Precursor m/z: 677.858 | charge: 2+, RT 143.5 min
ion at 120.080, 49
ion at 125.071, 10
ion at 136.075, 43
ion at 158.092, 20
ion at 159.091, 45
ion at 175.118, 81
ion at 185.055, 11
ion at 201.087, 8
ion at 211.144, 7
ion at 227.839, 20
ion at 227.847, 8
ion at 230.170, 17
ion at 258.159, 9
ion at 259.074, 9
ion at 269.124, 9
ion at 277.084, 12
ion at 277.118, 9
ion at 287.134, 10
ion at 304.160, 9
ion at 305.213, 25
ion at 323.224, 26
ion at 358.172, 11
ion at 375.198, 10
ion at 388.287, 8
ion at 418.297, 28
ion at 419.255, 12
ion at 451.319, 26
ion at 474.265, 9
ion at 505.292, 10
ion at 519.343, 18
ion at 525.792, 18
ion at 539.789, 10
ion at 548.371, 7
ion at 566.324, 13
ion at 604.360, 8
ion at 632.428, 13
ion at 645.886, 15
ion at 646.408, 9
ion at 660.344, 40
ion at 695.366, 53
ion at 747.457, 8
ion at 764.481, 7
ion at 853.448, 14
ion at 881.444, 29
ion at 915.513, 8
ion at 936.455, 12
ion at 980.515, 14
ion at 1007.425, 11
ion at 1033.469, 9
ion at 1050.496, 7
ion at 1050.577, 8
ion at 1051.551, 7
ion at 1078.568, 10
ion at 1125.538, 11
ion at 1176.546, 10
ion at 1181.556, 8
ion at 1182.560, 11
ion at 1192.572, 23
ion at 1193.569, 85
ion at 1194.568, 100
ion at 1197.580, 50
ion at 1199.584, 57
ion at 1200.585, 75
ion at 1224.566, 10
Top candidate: [TMTpro]-NFEWVAER [confident]
Elemental formula: C56[13C]7H92N14[15N]2O17
Calculated monoisotopic mass: 1353.7002 Da
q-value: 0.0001
Precursor neutral mass: 1353.701 Da
Marked peaks:
y1	175.118
y2	304.160
y3	375.198
y4	474.265
y5	660.344
y7	936.455
b1	419.255
b2	566.324
b3	695.366
b4	881.444
b5	980.515
b6	1051.551
y1-NH3	158.092
y2-NH3	287.134
y3-NH3	358.172
a4	853.448
immonium F	120.080
immonium W	159.091
tag ion	305.213

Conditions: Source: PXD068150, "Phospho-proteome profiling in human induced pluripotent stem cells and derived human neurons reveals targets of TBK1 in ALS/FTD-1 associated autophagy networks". organism=Homo sapiens. The sample: method: TMTpro 18-plex, Orbitrap HCD MS2. Proteins were subjected to digestion with trypsin. The method of fragmentation was HCD.